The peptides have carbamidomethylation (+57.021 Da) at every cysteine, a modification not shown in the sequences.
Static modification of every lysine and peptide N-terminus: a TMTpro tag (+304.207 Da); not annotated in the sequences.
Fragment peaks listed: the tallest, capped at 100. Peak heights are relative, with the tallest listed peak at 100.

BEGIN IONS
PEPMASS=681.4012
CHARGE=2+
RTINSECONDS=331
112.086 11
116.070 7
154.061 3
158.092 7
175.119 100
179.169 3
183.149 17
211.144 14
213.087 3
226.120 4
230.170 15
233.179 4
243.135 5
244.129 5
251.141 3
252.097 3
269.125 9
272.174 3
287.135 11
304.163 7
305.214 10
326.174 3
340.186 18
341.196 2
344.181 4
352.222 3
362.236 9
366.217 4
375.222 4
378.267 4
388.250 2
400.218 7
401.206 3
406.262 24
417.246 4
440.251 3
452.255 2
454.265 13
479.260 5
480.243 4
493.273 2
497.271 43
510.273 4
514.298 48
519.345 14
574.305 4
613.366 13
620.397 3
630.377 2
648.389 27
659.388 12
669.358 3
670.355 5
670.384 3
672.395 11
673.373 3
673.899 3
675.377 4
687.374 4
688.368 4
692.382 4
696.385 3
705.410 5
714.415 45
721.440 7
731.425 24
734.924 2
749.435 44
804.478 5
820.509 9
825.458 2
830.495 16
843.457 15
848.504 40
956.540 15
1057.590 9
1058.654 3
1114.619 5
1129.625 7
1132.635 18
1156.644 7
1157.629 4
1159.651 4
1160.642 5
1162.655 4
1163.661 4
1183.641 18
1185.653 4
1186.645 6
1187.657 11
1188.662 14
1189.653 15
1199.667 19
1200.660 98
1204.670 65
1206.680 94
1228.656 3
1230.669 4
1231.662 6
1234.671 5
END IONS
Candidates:
* TLETVPLER (99%)
Molecular formula: C54[13C]7H105N13[15N]2O19 | Calculated monoisotopic mass: 1360.7887 Da | Error: -0.6 ppm | Explained intensity: 50% | Cleavages seen: 8 of 8 | Protein: Heterogeneous nuclear ribonucleoproteins A2/B1 (HNRNPA2B1, P22626) | Protein positions: 4-12
Fragment annotation:
m/z 175.119: y1
m/z 514.298: y4
m/z 714.415: y6
m/z 749.435: b4
m/z 497.271: y4-NH3
m/z 848.504: b5
m/z 648.389: b3
m/z 731.425: b4-H2O
m/z 406.262: b1
m/z 340.186: PLE internal
m/z 183.149: PL-CO internal
m/z 830.495: b5-H2O
m/z 956.540: y8
m/z 843.457: y7
m/z 519.345: b2
m/z 211.144: PL internal
m/z 613.366: y5
m/z 672.395: prec-H2O(2+)
m/z 287.135: y2-NH3
m/z 112.086: imm. R-NH3
m/z 305.214: tag ion
m/z 820.509: a5
m/z 158.092: y1-NH3
m/z 721.440: a4
m/z 400.218: y3-NH3
m/z 304.163: y2
m/z 243.135: LE internal
m/z 417.246: y3
m/z 344.181: LET internal
m/z 378.267: a1
m/z 326.174: LET-H2O internal
m/z 620.397: a3
m/z 630.377: b3-H2O

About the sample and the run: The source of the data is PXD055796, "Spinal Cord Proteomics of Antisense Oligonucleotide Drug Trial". The origin of the sample is Homo sapiens. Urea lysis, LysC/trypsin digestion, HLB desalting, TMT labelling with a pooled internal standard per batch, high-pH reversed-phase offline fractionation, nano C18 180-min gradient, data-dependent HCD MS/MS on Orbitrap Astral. Conditions of this sample: run type: fraction series; material: spinal cord tissue; extract: high-pH reversed-phase peptide fraction; fraction: 62. The enzyme used for digestion was trypsin. Measured on Orbitrap Astral (HCD).